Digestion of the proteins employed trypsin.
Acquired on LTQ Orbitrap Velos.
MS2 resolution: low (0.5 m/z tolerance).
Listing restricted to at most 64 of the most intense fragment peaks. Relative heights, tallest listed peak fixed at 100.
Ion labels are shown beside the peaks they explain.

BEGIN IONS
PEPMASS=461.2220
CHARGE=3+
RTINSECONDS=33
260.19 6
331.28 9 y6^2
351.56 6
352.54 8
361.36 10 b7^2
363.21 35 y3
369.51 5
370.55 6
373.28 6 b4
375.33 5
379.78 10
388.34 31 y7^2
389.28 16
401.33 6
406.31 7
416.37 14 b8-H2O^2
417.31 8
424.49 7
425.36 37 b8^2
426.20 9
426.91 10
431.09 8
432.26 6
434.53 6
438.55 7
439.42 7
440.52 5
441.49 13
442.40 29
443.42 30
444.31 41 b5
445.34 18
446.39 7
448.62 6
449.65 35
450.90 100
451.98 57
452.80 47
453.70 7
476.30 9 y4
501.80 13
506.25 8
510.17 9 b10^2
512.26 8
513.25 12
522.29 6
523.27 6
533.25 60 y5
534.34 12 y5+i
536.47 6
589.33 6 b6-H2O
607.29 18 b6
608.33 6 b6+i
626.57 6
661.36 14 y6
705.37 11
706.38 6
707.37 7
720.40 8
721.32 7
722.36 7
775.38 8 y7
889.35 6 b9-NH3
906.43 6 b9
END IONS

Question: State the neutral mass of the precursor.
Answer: By the relation M = (m/z − 1.00728) × 3, M is 1380.644 Da.

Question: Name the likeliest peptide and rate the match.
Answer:
* IGSDAYNQGLSEK	secure

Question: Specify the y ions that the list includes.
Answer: y3, y4, y5, y6 and y7.